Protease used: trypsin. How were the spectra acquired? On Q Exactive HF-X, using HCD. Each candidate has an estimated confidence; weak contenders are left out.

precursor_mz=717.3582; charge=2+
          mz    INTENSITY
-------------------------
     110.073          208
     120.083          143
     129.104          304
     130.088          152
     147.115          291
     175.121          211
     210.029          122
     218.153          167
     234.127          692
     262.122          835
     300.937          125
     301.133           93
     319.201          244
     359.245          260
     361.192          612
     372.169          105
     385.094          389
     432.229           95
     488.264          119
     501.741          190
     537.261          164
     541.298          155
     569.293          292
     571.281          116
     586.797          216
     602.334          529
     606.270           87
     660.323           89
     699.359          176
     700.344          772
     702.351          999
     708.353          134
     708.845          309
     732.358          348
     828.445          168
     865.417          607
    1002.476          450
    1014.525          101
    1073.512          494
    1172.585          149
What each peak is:
mz,ion
110.07,immonium H
120.08,immonium F
129.10,y1-18
130.09,y1-17
147.12,y1
218.15,y2
234.13,a2
262.12,b2
301.13,int HY
319.20,y3
361.19,b3
372.17,int AHY
432.23,b4
501.74,y9^2
537.26,y10^2
541.30,a5
569.29,b5
586.80,y11^2
702.35,y7
708.35,parent-18^2
708.85,parent-17^2
732.36,b6
865.42,y8
1002.48,y9
1073.51,y10
1172.59,y11
Top hit: NFVAHYPNGDTAK (90%)
Monoisotopic mass: 1432.6735 Da | Bonds covered: 8 of 12 | Protein match: DUF1810 family protein (KII88_08590, A0AB35G1K8) | Residues: 92-104 | Neutral mass: 1432.702 Da | Order not fixed by the main ion series: N1-F2, P7-D10